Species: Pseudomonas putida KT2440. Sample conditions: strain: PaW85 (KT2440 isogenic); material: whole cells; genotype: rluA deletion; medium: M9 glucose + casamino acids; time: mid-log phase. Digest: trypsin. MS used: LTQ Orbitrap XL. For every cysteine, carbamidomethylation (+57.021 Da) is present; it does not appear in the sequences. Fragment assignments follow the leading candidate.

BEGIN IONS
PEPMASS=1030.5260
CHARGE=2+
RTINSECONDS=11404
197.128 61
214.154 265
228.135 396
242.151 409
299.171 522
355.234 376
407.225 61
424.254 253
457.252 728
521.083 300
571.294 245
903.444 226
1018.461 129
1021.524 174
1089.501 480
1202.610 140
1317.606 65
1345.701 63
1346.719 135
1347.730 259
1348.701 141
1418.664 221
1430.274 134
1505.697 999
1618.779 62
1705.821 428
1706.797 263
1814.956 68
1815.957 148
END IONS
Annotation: 457.252 -> y(4), 571.294 -> y(5), 903.444 -> y(8), 1018.461 -> y(9), 1089.501 -> y(10), 1317.606 -> y(12), 1418.664 -> y(13), 1505.697 -> y(14), 1618.779 -> y(15), 1705.821 -> y(16), 242.151 -> b(2), 355.234 -> b(3), 424.254 -> b(4)-H2O, 214.154 -> a(2), 1021.524 -> p-H2O^2
Best match: QLISISTDIADNAFNPQGR
Assignment confidence: 0.99
Elemental formula: C88H142N26O31
Calculated monoisotopic mass: 2059.0334 Da
Error: +1.9 ppm
Share of listed intensity explained: 65%
Cleavages seen: 11 of 18
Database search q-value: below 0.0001
Protein: Replicative DNA helicase (dnaB, Q88DF2)
Organism: Pseudomonas putida
Residues the ladder does not order: Q1-L2, D8-I9, N12-F14, P16-R19